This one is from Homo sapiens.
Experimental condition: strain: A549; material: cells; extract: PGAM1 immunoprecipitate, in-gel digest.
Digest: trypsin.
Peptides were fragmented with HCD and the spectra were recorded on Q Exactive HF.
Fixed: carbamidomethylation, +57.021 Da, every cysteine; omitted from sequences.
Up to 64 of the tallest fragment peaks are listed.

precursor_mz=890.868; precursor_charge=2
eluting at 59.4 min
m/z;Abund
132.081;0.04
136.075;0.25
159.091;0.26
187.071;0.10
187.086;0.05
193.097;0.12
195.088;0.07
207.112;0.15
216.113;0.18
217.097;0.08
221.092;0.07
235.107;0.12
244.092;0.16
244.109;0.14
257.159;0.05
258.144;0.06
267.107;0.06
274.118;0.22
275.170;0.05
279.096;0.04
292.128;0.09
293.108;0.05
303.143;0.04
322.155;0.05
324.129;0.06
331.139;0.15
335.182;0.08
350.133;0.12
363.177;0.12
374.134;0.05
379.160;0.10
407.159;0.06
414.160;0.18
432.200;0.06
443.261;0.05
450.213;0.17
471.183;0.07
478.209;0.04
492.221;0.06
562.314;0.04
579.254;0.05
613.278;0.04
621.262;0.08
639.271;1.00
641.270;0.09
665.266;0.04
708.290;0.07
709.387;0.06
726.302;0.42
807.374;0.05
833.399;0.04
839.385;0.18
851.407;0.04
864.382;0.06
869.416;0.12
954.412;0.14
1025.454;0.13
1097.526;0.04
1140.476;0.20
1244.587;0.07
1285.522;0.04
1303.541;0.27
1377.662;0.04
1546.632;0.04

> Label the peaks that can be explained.
y3 +HEE: 414.160
y4 +G: 471.183
y6 +PA: 639.271
y7 +S: 726.302
y8 +L: 839.385
y9 +D: 954.412
y10 +A: 1025.454
y11 +D: 1140.476
y12 +Y: 1303.541
y14 +GW: 1546.632
b2 +FS: 235.107
b3 +G: 292.128
b4 +W: 478.209
b5 +Y: 641.270
y6-H2O: 621.262
y7-H2O: 708.290
y12-H2O: 1285.522
b2-H2O: 217.097
b3-H2O: 274.118
a2: 207.112
a4: 450.213
a5: 613.278
internal DA: 187.071
internal GH: 195.088
internal GW-CO: 216.113
internal GW: 244.109
internal HE: 267.107
internal YD: 279.096
internal GHE: 324.129
internal SGW: 331.139
internal YDA: 350.133
internal PAGH: 363.177
internal PAGHE: 492.221
Y immonium: 136.075
W immonium: 159.091

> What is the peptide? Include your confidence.
FSGWYDADLSPAGHEE (0.99)

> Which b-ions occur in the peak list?
b2, b3, b4 and b5.

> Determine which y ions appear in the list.
y3, y4, y6, y7, y8, y9, y10, y11, y12 and y14.

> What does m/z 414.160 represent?
It is y3 at m/z 414.160: the last 3 residues (HEE), charge 1+.

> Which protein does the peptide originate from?
Phosphoglycerate mutase 1 (PGAM1, P18669), residues 22 to 37.